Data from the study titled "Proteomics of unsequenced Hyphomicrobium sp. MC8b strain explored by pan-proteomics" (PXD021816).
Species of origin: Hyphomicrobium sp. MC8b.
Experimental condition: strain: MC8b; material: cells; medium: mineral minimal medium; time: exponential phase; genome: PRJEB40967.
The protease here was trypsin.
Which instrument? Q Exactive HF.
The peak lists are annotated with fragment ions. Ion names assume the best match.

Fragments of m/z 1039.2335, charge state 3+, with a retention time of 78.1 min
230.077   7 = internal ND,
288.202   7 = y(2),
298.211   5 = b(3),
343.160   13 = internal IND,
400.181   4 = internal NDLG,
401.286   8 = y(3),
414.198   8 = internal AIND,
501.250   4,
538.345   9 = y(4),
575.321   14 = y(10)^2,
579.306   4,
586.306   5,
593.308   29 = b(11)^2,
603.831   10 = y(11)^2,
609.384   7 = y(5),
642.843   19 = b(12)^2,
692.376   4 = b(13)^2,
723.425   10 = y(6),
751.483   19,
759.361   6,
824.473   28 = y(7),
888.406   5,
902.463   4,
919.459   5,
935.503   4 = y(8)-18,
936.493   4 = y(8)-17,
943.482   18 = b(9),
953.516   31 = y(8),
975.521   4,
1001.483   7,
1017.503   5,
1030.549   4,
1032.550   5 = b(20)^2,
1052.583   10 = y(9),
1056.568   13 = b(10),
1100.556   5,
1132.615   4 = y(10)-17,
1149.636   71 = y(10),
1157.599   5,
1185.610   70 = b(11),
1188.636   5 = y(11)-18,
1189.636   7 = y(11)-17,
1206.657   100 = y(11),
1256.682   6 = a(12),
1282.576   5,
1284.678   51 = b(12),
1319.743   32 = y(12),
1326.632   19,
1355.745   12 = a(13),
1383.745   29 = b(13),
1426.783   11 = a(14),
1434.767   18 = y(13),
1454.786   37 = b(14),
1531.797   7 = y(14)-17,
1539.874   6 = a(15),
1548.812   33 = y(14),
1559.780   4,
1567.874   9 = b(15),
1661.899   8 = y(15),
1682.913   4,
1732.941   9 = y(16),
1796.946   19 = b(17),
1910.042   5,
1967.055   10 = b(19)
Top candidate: AIIESGRTDIEVVAINDLGPVETNAHLLR
Match probability: 0.99
Alternative assignments: -
Molecular formula: C135H227N39O45; Theoretical neutral mass: 3114.6673 Da; Error: +3.6 ppm; Measured neutral mass: 3114.679 Da